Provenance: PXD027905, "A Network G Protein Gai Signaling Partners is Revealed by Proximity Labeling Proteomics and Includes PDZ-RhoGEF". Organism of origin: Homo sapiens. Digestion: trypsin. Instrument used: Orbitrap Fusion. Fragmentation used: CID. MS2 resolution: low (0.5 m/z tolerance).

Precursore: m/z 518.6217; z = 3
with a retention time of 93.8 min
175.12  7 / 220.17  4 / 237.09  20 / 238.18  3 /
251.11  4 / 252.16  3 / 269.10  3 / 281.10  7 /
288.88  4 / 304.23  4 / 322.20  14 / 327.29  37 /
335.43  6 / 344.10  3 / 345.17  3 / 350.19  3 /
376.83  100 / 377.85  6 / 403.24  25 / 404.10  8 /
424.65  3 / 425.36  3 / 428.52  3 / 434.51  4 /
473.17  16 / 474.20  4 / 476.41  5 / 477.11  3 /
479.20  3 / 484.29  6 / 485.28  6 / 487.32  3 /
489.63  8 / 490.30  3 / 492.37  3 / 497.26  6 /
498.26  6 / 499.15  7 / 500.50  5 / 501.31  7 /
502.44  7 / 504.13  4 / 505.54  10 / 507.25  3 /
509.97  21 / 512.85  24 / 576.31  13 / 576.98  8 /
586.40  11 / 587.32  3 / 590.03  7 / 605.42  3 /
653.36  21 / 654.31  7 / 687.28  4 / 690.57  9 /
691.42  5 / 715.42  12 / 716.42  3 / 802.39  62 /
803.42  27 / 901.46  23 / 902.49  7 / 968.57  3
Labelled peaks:
ion	m/z
y6^2	376.83
b5	802.39
y5^2	327.29
b5 M+1	803.42
y3	403.24
parent-18^3	512.85
b6	901.46
y5	653.36
b2^2	237.09
b2	473.17
b8^2	576.31
b3	586.40
b10^2	690.57
y3 M+1	404.10
b6 M+1	902.49
y5 M+1	654.31
y1	175.12
b4	687.28
b2 M+1	474.20
y2	304.23
b3 M+1	587.32
y8	968.57
y10^2	605.42
ID: [+229.1629]-DQITDVHLVER (secure)
Mods: a TMT 6/10/11-plex tag on the N-terminus; Molecular formula: C64[13C]4H113N18[15N]O22; Monoisotopic mass: 1552.8412 Da; Protein match: Ubl carboxyl-terminal hydrolase 18 (USP18, Q9UMW8); Precursor neutral mass: 1552.843 Da; Residues the ladder does not order: H7-L8